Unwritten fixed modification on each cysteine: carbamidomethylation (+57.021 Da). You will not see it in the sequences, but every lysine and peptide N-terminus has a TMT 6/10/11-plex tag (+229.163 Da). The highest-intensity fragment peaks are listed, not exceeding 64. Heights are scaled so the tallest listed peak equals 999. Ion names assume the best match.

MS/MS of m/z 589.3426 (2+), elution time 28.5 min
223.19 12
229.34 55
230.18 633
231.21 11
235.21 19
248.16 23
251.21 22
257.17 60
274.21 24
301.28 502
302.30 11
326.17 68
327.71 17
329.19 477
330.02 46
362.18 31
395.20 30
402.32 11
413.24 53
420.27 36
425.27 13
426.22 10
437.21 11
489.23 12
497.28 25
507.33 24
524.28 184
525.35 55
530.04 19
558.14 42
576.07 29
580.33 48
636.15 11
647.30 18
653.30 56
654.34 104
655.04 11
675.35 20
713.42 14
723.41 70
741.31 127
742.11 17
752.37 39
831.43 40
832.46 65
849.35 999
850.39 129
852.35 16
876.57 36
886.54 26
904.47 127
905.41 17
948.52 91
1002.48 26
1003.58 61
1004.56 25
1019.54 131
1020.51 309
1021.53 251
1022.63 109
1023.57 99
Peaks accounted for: 274.21 y2 +VR; 437.21 y3 +Y; 524.28 y4 +S; 653.30 y5 +E; 752.37 y6 +V; 849.35 y7 +P; 329.19 b1 +V; 525.35 b3 +PV; 654.34 b4 +E; 741.31 b5 +S; 904.47 b6 +Y; 1003.58 b7 +V; 257.17 y2-NH3; 420.27 y3-NH3; 831.43 y7-H2O; 832.46 y7-NH3; 723.41 b5-H2O; 886.54 b6-H2O; 301.28 a1; 497.28 a3; 876.57 a6; 580.33 prec-H2O(2+); 850.39 y7 13C; 905.41 b6 13C; 1004.56 b7 13C
Match: VPVESYVR [99%]
Modified residues: only the fixed ones; Chemical formula: C51[13C]4H89N12[15N]O15; Monoisotopic mass: 1176.6706 Da; Precursor mass error: +0.1 ppm; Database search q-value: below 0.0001; Species: Mus musculus; Order not shown by the fragments: none

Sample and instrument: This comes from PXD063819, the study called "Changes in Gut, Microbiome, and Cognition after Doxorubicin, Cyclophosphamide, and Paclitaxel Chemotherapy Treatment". The sample was taken from Mus musculus. The peptides come from proteins digested with trypsin. Which instrument? Orbitrap Eclipse. Fragment tolerance: 0.5 m/z.